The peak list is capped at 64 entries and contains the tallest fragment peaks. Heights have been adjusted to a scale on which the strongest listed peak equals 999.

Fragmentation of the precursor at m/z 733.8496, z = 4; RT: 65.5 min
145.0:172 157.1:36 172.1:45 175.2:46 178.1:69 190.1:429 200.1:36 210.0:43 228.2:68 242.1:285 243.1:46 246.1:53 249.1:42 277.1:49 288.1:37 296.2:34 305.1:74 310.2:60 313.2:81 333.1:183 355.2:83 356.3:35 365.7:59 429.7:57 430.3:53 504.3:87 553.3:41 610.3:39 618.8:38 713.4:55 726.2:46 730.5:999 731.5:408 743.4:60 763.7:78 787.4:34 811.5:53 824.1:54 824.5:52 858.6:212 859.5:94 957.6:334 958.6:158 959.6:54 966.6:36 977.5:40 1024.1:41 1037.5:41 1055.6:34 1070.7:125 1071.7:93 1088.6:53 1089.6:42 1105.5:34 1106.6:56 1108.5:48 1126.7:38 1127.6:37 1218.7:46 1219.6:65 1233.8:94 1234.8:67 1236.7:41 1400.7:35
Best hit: [Carbamidomethyl]-DC[Carbamidomethyl]LQALEDGHDTSSIYLVKPENTNR
Conf.: 65%
Not ruled out: D[Carbamidomethyl]C[Carbamidomethyl]LQALEDGHDTSSIYLVKPENTNR 20%; something unlisted 15%
The site of the modification is ambiguous.
Precursor neutral mass: 2931.369 Da
Matched peaks under the best match: 730.5 [y6], 731.5 [y6 M+1], 957.6 [y8], 858.6 [y7], 333.1 [b2], 145.0 [y2++ or a1], 958.6 [y8 M+1], 1070.7 [y9], 859.5 [y7 M+1], 1233.8 [y10], 1071.7 [y9 M+1], 504.3 [y4], 305.1 [a2], 1234.8 [y10 M+1], 713.4 [y6-NH3], 811.5 [y14++], 175.2 [y1]

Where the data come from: Protease for the digest: trypsin. These are HCD spectra. Fragment m/z values are accurate only to about 0.5.